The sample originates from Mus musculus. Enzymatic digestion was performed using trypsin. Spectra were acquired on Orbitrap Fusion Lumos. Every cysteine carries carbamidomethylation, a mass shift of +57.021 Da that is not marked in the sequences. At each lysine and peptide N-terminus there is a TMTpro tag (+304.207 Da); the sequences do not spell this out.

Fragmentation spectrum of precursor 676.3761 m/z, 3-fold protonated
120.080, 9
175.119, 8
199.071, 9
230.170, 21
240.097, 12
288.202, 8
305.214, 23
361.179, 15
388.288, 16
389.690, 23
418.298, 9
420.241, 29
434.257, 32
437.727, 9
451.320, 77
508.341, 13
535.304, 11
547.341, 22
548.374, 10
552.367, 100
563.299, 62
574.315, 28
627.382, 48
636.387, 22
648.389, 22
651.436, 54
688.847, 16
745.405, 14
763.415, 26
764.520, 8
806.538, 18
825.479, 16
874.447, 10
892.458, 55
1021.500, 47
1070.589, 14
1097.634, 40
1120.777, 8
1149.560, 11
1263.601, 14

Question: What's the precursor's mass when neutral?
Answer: Neutral mass: 2026.106 Da; formula: (m/z − 1.00728) × 3.

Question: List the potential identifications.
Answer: EIESEEQNLVTK, probability 99%

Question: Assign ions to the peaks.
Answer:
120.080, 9 unknown
175.119, 8 unknown
199.071, 9 unknown
230.170, 21 unknown
240.097, 12 unknown
288.202, 8 unknown
305.214, 23 cleaved tag
361.179, 15 unknown
388.288, 16 unknown
389.690, 23 unknown
418.298, 9 unknown
420.241, 29 unknown
434.257, 32 b1
437.727, 9 unknown
451.320, 77 y1
508.341, 13 unknown
535.304, 11 unknown
547.341, 22 b2
548.374, 10 unknown
552.367, 100 y2
563.299, 62 unknown
574.315, 28 unknown
627.382, 48 unknown
636.387, 22 unknown
648.389, 22 a3
651.436, 54 y3
688.847, 16 unknown
745.405, 14 b4-H2O
763.415, 26 b4
764.520, 8 y4
806.538, 18 unknown
825.479, 16 unknown
874.447, 10 b5-H2O
892.458, 55 b5
1021.500, 47 b6
1070.589, 14 unknown
1097.634, 40 unknown
1120.777, 8 unknown
1149.560, 11 b7
1263.601, 14 b8

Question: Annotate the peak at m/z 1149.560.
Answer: Ion: b7. m/z: 1149.560. Corresponds to the first 7 residues (EIESEEQ), charge 1+.

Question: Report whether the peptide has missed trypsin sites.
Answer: There are none.

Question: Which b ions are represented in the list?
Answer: b1, b2, b4, b5, b6, b7 and b8.

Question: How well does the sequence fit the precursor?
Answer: theoretical_mz=676.3766; error=-0.7 ppm.